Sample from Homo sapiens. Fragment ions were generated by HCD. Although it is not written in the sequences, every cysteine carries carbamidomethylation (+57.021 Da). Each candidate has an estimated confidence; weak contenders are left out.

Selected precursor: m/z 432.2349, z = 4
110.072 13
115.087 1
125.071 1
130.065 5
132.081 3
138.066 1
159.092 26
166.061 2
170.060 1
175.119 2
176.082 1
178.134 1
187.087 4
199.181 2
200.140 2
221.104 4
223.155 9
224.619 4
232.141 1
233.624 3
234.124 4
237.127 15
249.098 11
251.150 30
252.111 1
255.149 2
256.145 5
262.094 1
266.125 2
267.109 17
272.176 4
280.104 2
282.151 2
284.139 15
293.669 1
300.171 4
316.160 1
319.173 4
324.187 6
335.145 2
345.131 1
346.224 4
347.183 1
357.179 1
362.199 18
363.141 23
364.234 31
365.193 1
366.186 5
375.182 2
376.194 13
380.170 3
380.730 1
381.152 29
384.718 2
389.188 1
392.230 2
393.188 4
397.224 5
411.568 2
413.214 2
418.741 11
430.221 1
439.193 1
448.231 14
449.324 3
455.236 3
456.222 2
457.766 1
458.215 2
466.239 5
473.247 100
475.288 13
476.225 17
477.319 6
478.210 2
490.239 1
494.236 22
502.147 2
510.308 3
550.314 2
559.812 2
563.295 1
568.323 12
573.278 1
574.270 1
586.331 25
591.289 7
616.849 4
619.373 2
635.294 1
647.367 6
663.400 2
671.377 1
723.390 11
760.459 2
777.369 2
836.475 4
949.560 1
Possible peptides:
1. EHNIPWLLHLPGSGR: very high
Mods: none
Calculated mass: 1724.9111 Da
Explained intensity: 81%
Protein's organism: Homo sapiens
Residues whose order the peaks leave open: E1-H2
Ion assignments:
m/z 110.072: Imm-H
m/z 159.092: Imm-W
m/z 175.119: y1
m/z 223.155: int. LH-CO
m/z 232.141: y2
m/z 237.127: y5²⁺
m/z 249.098: b2-H2O
m/z 251.150: int. LH
m/z 252.111: int. HN
m/z 256.145: int. PW-CO
m/z 267.109: b2
m/z 272.176: int. WL-CO
m/z 284.139: int. PW
m/z 293.669: y6²⁺
m/z 300.171: int. WL
m/z 319.173: y3
m/z 362.199: y7²⁺
m/z 363.141: b3-H2O
m/z 364.234: int. LLH
m/z 365.193: int. HNI
m/z 376.194: y4
m/z 381.152: b3
m/z 389.188: b6²⁺
m/z 397.224: int. IPW
m/z 411.568: y11³⁺
m/z 418.741: y8²⁺
m/z 455.236: y5-H2O
m/z 456.222: y5-NH3
m/z 466.239: a4
m/z 473.247: y5
m/z 475.288: y9²⁺
m/z 476.225: b4-H2O
m/z 477.319: int. LLHL
m/z 494.236: b4
m/z 510.308: int. IPWL
m/z 550.314: int. WLLH
m/z 559.812: y10-NH3²⁺
m/z 563.295: a5
m/z 568.323: y10²⁺
m/z 573.278: b5-H2O
m/z 586.331: y6
m/z 591.289: b5
m/z 616.849: y11²⁺
m/z 647.367: int. PWLLH
m/z 723.390: y7
m/z 777.369: b6
m/z 836.475: y8
m/z 949.560: y9